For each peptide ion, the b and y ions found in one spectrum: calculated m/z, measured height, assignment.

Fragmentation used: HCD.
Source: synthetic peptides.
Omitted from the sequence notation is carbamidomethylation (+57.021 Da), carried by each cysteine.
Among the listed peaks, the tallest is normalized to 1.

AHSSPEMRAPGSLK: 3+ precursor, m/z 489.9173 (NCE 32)
147.113 0.36 [y1]; 209.103 1.00 [b2];
260.197 0.09 [y2]; 296.135 0.12 [b3];
347.229 0.03 [y3]; 383.167 0.04 [b4];
404.250 0.01 [y4]; 430.245 0.39 [y8^2];
448.706 0.02 [b8^2]; 501.303 0.08 [y5];
543.292 0.65 [y10^2]; 561.261 0.05 [b11^2];
572.340 0.04 [y6]; 586.808 0.29 [y11^2];
604.777 0.12 [b12^2]; 609.263 0.05 [b6];
630.324 0.97 [y12^2]; 661.320 0.03 [b13^2];
698.854 0.02 [y13^2]; 728.441 0.02 [y7];
859.482 0.04 [y8]; 896.404 0.01 [b8];
988.524 0.03 [y9]; 1085.577 0.16 [y10];
1208.548 0.02 [b12]

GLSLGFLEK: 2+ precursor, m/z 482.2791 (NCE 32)
147.113 0.11 [y1]; 171.113 0.39 [b2];
258.145 0.36 [b3]; 276.155 0.19 [y2];
353.710 0.01 [y6^2]; 371.229 0.02 [b4];
389.239 0.19 [y3]; 536.308 0.10 [y4];
575.319 0.01 [b6]; 593.329 0.82 [y5];
706.413 0.24 [y6]; 793.445 1.00 [y7]

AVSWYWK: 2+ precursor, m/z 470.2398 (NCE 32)
147.113 0.11 [y1]; 171.113 0.39 [b2];
258.145 0.03 [b3]; 333.192 0.59 [y2];
496.255 0.41 [y3]; 682.335 0.13 [y4];
769.367 1.00 [y5]; 868.435 0.05 [y6]